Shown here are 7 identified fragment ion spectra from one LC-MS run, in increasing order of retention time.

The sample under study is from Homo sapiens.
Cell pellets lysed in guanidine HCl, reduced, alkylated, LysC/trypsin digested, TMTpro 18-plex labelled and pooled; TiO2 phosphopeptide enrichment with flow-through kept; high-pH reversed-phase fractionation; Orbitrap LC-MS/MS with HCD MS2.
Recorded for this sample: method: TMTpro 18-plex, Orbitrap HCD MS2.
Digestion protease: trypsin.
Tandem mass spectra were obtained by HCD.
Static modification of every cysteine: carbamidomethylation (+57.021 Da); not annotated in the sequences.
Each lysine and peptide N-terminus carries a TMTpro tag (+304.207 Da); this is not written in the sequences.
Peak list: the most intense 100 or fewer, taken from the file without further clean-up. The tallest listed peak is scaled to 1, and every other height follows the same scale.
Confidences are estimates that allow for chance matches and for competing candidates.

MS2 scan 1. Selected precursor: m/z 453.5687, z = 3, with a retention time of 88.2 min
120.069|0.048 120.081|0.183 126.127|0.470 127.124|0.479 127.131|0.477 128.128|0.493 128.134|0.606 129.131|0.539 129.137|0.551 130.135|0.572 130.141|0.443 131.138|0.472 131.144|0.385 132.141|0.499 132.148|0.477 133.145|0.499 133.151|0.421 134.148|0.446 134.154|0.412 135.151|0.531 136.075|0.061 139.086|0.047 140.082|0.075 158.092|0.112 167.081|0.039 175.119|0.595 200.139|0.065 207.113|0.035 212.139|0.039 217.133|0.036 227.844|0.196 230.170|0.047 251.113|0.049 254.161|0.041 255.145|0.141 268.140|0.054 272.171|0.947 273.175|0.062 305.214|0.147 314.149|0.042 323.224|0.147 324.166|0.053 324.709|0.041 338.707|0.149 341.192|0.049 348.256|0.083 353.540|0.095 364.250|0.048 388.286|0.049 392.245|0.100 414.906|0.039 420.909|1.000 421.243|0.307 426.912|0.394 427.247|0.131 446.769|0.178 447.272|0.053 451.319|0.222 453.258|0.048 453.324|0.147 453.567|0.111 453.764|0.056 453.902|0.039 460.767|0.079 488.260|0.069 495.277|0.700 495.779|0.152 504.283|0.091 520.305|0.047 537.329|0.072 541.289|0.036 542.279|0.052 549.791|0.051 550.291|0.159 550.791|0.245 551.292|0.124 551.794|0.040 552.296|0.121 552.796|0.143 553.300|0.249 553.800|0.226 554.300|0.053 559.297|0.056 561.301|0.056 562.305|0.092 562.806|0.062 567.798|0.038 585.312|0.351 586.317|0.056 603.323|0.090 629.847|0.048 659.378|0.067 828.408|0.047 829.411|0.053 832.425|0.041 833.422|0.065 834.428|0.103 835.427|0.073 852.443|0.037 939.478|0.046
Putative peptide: SQRPFS[Phospho]PR
P(correct): 0.95
Explained intensity: 74%; Cleavages seen: 6 of 7; Order not shown by the fragments: P4-F5
Annotated peaks: 120.081 imm F; 126.127 reporter ion; 127.124 reporter ion; 127.131 reporter ion; 128.128 reporter ion; 128.134 reporter ion; 129.131 reporter ion; 129.137 reporter ion; 130.135 reporter ion; 130.141 reporter ion; 131.138 reporter ion; 131.144 reporter ion; 132.141 reporter ion; 132.148 reporter ion; 133.145 reporter ion; 133.151 reporter ion; 134.148 reporter ion; 134.154 reporter ion; 135.151 reporter ion; 158.092 y1-NH3; 175.119 y1; 254.161 y2-H2O; 255.145 y2-NH3; 272.171 y2; 273.175 y2 iso1; 305.214 whole tag; 338.707 b3++; 341.192 y3-H3PO4; 364.250 a1; 392.245 b1; 420.909 prec-H3PO4+++; 421.243 prec-H3PO4+++ iso1; 453.567 prec+++; 453.902 prec+++ iso1; 460.767 b5++; 488.260 y4-H3PO4; 495.277 b6-H3PO4++; 495.779 b6-H3PO4++ iso1; 520.305 b2; 585.312 y5-H3PO4; 586.317 y5-H3PO4 iso1; 659.378 b3-NH3

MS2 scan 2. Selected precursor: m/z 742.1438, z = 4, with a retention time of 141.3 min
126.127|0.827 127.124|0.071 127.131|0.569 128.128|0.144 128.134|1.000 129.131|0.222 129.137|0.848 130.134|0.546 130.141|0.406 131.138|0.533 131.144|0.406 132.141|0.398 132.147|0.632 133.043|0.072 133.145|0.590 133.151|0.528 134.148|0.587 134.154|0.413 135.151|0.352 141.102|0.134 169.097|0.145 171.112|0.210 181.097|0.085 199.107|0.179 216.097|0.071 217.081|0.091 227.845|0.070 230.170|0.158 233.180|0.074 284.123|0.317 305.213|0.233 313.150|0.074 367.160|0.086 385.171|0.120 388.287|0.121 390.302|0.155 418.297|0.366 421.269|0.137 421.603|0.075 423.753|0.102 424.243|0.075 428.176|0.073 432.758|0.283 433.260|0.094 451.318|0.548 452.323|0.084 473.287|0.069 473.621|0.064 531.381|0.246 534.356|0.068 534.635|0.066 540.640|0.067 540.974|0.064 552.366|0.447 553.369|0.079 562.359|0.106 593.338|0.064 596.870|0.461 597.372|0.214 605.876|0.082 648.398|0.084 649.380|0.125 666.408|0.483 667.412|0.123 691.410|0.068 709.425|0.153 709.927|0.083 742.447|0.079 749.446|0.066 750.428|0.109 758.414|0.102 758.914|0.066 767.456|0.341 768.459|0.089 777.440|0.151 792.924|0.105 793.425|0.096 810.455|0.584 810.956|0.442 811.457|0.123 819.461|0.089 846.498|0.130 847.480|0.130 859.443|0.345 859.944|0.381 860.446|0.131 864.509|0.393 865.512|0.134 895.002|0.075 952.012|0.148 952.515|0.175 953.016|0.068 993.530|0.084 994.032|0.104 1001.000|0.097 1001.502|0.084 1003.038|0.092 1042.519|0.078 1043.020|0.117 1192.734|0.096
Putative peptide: ILCKS[Phospho]PQSDPADTPTNTK
P(correct): 0.99
Explained intensity: 92%; Cleavages seen: 12 of 17; Order not shown by the fragments: S5-Q7, S8-D9, P10-D12
Annotated peaks: 126.127 reporter ion; 127.124 reporter ion; 127.131 reporter ion; 128.128 reporter ion; 128.134 reporter ion; 129.131 reporter ion; 129.137 reporter ion; 130.134 reporter ion; 130.141 reporter ion; 131.138 reporter ion; 131.144 reporter ion; 132.141 reporter ion; 132.147 reporter ion; 133.043 imm C(cam); 133.145 reporter ion; 133.151 reporter ion; 134.148 reporter ion; 134.154 reporter ion; 135.151 reporter ion; 141.102 int(PA-CO); 169.097 int(PA); 171.112 int(TP-CO); 181.097 int(TP-H2O); 199.107 int(TP); 216.097 int(QS); 217.081 int(DT); 284.123 int(DPA); 305.213 whole tag; 313.150 int(PQS); 385.171 int(PADT); 390.302 a1; 418.297 b1; 423.753 y5-H2O++; 424.243 y5-NH3++; 428.176 int(PQSD); 432.758 y5++; 433.260 y5++ iso1; 451.318 y1; 452.323 y1 iso1; 531.381 b2; 534.356 y2-H2O; 552.366 y2; 553.369 y2 iso1; 562.359 b4++; 593.338 int(CK); 596.870 b5-H3PO4++; 597.372 b5-H3PO4++ iso1; 648.398 y3-H2O; 649.380 y3-NH3; 666.408 y3; 667.412 y3 iso1; 691.410 b3; 709.425 b7-H3PO4++; 709.927 b7-H3PO4++ iso1; 749.446 y4-H2O; 750.428 y4-NH3; 758.414 b7++; 758.914 b7++ iso1; 767.456 y4; 768.459 y4 iso1; 792.924 b8-H2O++; 793.425 b8-H2O++ iso1; 810.455 b9-H3PO4++; 810.956 b9-H3PO4++ iso1; 811.457 b9-H3PO4++ iso2; 846.498 y5-H2O; 847.480 y5-NH3; 859.443 b9++; 859.944 b9++ iso1; 860.446 b9++ iso2; 864.509 y5; 865.512 y5 iso1; 952.012 b12-H3PO4++; 952.515 b12-H3PO4++ iso1; 953.016 b12-H3PO4++ iso2; 1001.000 b12++; 1001.502 b12++ iso1; 1042.519 b13-H2O++; 1043.020 b13-NH3++; 1192.734 b5-H3PO4

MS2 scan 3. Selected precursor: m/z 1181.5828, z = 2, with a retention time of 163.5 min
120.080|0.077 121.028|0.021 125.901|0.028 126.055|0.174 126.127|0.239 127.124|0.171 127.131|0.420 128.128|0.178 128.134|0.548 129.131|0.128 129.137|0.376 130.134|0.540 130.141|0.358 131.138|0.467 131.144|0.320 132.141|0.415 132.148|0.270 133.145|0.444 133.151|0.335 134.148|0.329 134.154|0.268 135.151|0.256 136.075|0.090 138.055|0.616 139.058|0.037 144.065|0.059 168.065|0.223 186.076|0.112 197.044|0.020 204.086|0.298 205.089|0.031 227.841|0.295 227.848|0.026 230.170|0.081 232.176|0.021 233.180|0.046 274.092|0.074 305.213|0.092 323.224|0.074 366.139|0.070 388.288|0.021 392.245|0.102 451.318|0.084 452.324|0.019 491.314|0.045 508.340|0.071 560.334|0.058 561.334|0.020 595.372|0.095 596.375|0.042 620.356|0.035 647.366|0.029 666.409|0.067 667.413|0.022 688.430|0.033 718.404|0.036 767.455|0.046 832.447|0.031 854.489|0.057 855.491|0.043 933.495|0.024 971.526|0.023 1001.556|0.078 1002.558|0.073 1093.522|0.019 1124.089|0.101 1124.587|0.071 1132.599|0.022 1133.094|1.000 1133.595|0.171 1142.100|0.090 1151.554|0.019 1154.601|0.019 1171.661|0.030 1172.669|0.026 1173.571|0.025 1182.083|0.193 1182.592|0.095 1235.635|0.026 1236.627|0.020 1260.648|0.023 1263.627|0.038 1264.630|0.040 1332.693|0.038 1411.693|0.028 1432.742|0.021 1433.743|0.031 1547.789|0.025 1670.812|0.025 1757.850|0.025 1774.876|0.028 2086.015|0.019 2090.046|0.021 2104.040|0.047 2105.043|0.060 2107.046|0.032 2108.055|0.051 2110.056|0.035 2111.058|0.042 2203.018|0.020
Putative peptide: SVS[Phospho]SANTCGIFSTASGK
P(correct): 0.85
Competing matches: SVSS[Phospho]ANTCGIFSTASGK, 0.10
Positional isomers that this scan does not fully resolve.
Explained intensity: 61%; Cleavages seen: 11 of 16; Order not shown by the fragments: S3-N6, T7-C8, G9-I10
Annotated peaks (best match): 120.080 imm F; 126.127 reporter ion; 127.124 reporter ion; 127.131 reporter ion; 128.128 reporter ion; 128.134 reporter ion; 129.131 reporter ion; 129.137 reporter ion; 130.134 reporter ion; 130.141 reporter ion; 131.138 reporter ion; 131.144 reporter ion; 132.141 reporter ion; 132.148 reporter ion; 133.145 reporter ion; 133.151 reporter ion; 134.148 reporter ion; 134.154 reporter ion; 135.151 reporter ion; 305.213 whole tag; 392.245 b1; 451.318 y1; 452.324 y1 iso1; 491.314 b2; 508.340 y2; 560.334 b3-H3PO4; 561.334 b3-H3PO4 iso1; 595.372 y3; 596.375 y3 iso1; 647.366 b4-H3PO4; 666.409 y4; 667.413 y4 iso1; 718.404 b5-H3PO4; 767.455 y5; 832.447 b6-H3PO4; 854.489 y6; 855.491 y6 iso1; 933.495 b7-H3PO4; 1001.556 y7; 1002.558 y7 iso1; 1093.522 b8-H3PO4; 1132.599 prec-H3PO4++; 1171.661 y9; 1172.669 y9 iso1; 1263.627 b10-H3PO4; 1264.630 b10-H3PO4 iso1; 1432.742 y11; 1433.743 y11 iso1

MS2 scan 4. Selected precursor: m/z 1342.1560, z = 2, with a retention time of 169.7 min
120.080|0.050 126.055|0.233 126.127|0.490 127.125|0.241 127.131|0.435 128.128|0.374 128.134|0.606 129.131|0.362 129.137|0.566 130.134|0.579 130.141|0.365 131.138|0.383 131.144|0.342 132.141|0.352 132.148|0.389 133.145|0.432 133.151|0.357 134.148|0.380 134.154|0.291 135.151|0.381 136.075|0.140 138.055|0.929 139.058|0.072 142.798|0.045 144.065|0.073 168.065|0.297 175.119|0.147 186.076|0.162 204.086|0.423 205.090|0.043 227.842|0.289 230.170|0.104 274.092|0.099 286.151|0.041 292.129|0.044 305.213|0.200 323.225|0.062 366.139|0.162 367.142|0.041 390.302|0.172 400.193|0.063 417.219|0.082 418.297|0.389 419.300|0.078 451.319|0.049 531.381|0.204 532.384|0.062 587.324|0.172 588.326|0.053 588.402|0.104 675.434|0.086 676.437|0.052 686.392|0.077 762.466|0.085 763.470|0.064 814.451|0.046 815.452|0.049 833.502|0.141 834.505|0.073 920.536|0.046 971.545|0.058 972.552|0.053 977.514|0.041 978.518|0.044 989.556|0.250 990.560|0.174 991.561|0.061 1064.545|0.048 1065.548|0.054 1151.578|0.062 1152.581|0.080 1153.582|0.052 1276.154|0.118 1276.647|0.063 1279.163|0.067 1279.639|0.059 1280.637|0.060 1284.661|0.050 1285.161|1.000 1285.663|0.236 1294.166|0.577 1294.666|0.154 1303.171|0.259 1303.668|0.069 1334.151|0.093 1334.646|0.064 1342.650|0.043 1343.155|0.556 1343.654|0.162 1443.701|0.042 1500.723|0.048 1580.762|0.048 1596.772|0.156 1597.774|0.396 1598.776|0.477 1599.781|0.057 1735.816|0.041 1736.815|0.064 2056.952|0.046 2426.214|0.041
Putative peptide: LLGSSASS[Phospho]PGYQSSYQVGINQR
P(correct): 0.98
Explained intensity: 58%; Cleavages seen: 17 of 21; Order not shown by the fragments: P9-Y11, G18-I19, N20-Q21
Annotated peaks: 126.127 reporter ion; 127.125 reporter ion; 127.131 reporter ion; 128.128 reporter ion; 128.134 reporter ion; 129.131 reporter ion; 129.137 reporter ion; 130.134 reporter ion; 130.141 reporter ion; 131.138 reporter ion; 131.144 reporter ion; 132.141 reporter ion; 132.148 reporter ion; 133.145 reporter ion; 133.151 reporter ion; 134.148 reporter ion; 134.154 reporter ion; 135.151 reporter ion; 136.075 imm Y; 175.119 y1; 286.151 y2-NH3; 305.213 whole tag; 390.302 a1; 400.193 y3-NH3; 417.219 y3; 418.297 b1; 419.300 b1 iso1; 531.381 b2; 532.384 b2 iso1; 587.324 y5; 588.326 y5 iso1; 588.402 b3; 675.434 b4; 676.437 b4 iso1; 686.392 y6; 762.466 b5; 763.470 b5 iso1; 814.451 y7; 833.502 b6; 834.505 b6 iso1; 920.536 b7; 977.514 y8; 978.518 y8 iso1; 989.556 b8-H3PO4; 990.560 b8-H3PO4 iso1; 991.561 b8-H3PO4 iso2; 1064.545 y9; 1065.548 y9 iso1; 1151.578 y10; 1152.581 y10 iso1; 1153.582 y10 iso2; 1279.639 y11; 1280.637 y11 iso1; 1596.772 y14

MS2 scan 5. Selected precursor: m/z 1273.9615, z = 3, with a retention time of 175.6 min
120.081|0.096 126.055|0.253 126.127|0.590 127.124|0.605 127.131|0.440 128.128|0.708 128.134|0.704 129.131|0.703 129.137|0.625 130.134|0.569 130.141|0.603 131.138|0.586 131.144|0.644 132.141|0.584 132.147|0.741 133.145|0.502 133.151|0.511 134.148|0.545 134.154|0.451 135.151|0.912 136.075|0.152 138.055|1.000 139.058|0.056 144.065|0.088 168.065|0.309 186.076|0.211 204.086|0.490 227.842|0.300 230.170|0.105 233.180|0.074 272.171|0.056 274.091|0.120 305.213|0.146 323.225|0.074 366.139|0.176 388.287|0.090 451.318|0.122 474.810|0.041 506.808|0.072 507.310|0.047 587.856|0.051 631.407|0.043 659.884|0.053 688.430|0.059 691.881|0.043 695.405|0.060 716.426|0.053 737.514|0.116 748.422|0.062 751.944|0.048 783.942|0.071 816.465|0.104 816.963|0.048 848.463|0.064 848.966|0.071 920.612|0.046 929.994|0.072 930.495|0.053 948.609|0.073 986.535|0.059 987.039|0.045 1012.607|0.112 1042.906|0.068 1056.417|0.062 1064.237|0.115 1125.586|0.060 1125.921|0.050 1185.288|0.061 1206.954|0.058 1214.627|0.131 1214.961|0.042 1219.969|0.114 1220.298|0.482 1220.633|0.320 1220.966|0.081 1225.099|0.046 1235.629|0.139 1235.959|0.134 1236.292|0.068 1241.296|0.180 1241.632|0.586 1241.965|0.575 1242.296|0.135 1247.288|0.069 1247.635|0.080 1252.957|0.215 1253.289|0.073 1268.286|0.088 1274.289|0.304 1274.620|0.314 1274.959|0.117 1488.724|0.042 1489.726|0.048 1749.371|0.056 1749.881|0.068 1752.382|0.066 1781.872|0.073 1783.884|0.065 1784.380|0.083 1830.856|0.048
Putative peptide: KM[Oxidation]GAPESGLAEYLFDKHTLGDS[Phospho]DNES
P(correct): 0.90
Competing matches: KM[Oxidation]GAPESGLAEYLFDKHT[Phospho]LGDSDNES, 0.05
Positional isomers that this scan does not fully resolve.
Explained intensity: 64%; Cleavages seen: 8 of 25; Order not shown by the fragments: M2-A4, P5-G8, F14-S26
Annotated peaks (best match): 120.081 imm F; 126.127 reporter ion; 127.124 reporter ion; 127.131 reporter ion; 128.128 reporter ion; 128.134 reporter ion; 129.131 reporter ion; 129.137 reporter ion; 130.134 reporter ion; 130.141 reporter ion; 131.138 reporter ion; 131.144 reporter ion; 132.141 reporter ion; 132.147 reporter ion; 133.145 reporter ion; 133.151 reporter ion; 134.148 reporter ion; 134.154 reporter ion; 135.151 reporter ion; 136.075 imm Y; 305.213 whole tag; 506.808 b4++; 507.310 b4++ iso1; 691.881 b8++; 737.514 b1; 748.422 b9++; 783.942 b10++; 848.463 b11++; 848.966 b11++ iso1; 929.994 b12++; 930.495 b12++ iso1; 948.609 b4-CH4SO; 986.535 b13++; 987.039 b13++ iso1; 1012.607 b4; 1056.417 y10-H3PO4; 1241.296 prec-H3PO4+++; 1241.632 prec-H3PO4+++ iso1; 1241.965 prec-H3PO4+++ iso2; 1242.296 prec-H3PO4+++ iso3; 1488.724 y11-H3PO4; 1489.726 y11-H3PO4 iso1

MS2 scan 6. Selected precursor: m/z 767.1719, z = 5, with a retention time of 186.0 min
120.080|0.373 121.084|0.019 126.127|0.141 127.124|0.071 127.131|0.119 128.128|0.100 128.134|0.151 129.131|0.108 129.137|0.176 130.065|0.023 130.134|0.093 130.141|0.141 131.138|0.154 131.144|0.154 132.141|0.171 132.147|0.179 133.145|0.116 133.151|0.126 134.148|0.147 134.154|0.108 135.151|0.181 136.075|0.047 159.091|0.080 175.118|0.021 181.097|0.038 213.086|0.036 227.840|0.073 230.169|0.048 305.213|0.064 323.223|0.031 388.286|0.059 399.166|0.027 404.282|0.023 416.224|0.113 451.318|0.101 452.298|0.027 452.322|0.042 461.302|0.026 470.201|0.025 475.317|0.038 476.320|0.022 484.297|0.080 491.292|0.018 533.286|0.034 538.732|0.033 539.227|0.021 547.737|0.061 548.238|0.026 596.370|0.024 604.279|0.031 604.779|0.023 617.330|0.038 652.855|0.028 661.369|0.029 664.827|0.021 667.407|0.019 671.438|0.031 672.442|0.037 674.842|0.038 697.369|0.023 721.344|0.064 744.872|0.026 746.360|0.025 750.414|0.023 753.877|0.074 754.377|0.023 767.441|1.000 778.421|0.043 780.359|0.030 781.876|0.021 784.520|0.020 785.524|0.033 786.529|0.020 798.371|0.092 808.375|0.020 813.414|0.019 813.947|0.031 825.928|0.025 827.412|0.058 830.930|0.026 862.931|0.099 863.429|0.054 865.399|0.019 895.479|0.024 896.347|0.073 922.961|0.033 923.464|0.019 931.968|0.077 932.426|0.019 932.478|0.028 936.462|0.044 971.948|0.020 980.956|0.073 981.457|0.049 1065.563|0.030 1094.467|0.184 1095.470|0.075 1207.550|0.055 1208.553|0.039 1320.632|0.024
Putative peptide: M[Oxidation]KT[Phospho]PADTGFAFPDWAYKPESS[Phospho]PGSR
P(correct): 0.85
Competing matches: M[Oxidation]KT[Phospho]PADTGFAFPDWAYKPES[Phospho]SPGSR, 0.15
Positional isomers that this scan does not fully resolve.
Explained intensity: 63%; Cleavages seen: 14 of 24; Order not shown by the fragments: M1-T3, P4-A5, T7-G8, D13-W14, P18-S21, P22-S24
Annotated peaks (best match): 120.080 imm F; 121.084 imm F iso1; 126.127 reporter ion; 127.124 reporter ion; 127.131 reporter ion; 128.128 reporter ion; 128.134 reporter ion; 129.131 reporter ion; 129.137 reporter ion; 130.134 reporter ion; 130.141 reporter ion; 131.138 reporter ion; 131.144 reporter ion; 132.141 reporter ion; 132.147 reporter ion; 133.145 reporter ion; 133.151 reporter ion; 134.148 reporter ion; 134.154 reporter ion; 135.151 reporter ion; 136.075 imm Y; 159.091 imm W; 175.118 y1; 213.086 int(PD); 305.213 whole tag; 399.166 int(PDW); 416.224 y4; 470.201 int(PDWA); 484.297 b3-H3PO4++; 533.286 b3++; 596.370 int(YK); 617.330 b5++; 664.827 y9++; 667.407 int(AYK); 674.842 b6++; 697.369 y10-H3PO4++; 744.872 b8-H2O++; 746.360 y10++; 753.877 b8++; 754.377 b8++ iso1; 778.421 b9-H3PO4++; 781.876 y11++; 798.371 y8-H3PO4; 813.947 b10-H3PO4++; 825.928 y12-H3PO4++; 827.412 b9++; 862.931 b10++; 863.429 b10++ iso1; 896.347 y8; 931.968 y14-H3PO4++; 932.426 y13++; 932.478 y14-H3PO4++ iso1; 936.462 b11++; 971.948 y14-H2O++; 980.956 y14++; 981.457 y14++ iso1; 1065.563 b3

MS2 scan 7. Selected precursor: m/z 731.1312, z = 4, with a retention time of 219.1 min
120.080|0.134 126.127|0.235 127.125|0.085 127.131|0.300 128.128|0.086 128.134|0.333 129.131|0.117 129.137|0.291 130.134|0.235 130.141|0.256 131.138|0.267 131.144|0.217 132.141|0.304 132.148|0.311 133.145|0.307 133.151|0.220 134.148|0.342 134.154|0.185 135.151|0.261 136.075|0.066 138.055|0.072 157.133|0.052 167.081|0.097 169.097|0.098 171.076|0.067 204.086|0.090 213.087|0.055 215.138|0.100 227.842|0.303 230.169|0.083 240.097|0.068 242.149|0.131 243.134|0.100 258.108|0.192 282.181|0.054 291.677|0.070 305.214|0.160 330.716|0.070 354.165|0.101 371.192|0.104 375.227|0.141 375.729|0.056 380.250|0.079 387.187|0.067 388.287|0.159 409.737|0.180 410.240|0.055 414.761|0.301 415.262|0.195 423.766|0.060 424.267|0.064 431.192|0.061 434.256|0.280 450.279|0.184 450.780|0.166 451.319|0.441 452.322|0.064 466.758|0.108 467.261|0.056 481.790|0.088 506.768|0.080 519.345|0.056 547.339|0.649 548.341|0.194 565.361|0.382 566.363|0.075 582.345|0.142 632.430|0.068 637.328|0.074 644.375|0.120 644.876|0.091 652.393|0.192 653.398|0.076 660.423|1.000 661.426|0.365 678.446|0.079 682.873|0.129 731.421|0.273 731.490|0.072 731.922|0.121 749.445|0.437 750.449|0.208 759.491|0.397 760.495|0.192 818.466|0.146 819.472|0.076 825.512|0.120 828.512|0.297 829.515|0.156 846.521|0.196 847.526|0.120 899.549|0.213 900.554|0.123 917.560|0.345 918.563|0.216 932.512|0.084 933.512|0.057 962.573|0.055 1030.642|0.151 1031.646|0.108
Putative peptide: ELLVSALQELESSTSNS[Phospho]PSNK
P(correct): 0.99
Explained intensity: 76%; Cleavages seen: 11 of 20; Order not shown by the fragments: Q8-S17
Annotated peaks: 126.127 reporter ion; 127.125 reporter ion; 127.131 reporter ion; 128.128 reporter ion; 128.134 reporter ion; 129.131 reporter ion; 129.137 reporter ion; 130.134 reporter ion; 130.141 reporter ion; 131.138 reporter ion; 131.144 reporter ion; 132.141 reporter ion; 132.148 reporter ion; 133.145 reporter ion; 133.151 reporter ion; 134.148 reporter ion; 134.154 reporter ion; 135.151 reporter ion; 215.138 int(EL-CO); 240.097 int(QE-H2O); 242.149 int(LQ); 243.134 int(EL); 258.108 int(QE); 305.214 whole tag; 371.192 int(LQE); 375.227 y4++; 375.729 y4++ iso1; 409.737 y5-H3PO4++; 410.240 y5-H3PO4++ iso1; 434.256 b1; 451.319 y1; 452.322 y1 iso1; 466.758 y6-H3PO4++; 467.261 y6-H3PO4++ iso1; 519.345 a2; 547.339 b2; 548.341 b2 iso1; 565.361 y2; 566.363 y2 iso1; 632.430 a3; 652.393 y3; 653.398 y3 iso1; 660.423 b3; 661.426 b3 iso1; 749.445 y4; 750.449 y4 iso1; 759.491 b4; 760.495 b4 iso1; 818.466 y5-H3PO4; 819.472 y5-H3PO4 iso1; 828.512 b5-H2O; 829.515 b5-H2O iso1; 846.521 b5; 847.526 b5 iso1; 899.549 b6-H2O; 900.554 b6-H2O iso1; 917.560 b6; 918.563 b6 iso1; 932.512 y6-H3PO4; 933.512 y6-H3PO4 iso1; 1030.642 b7; 1031.646 b7 iso1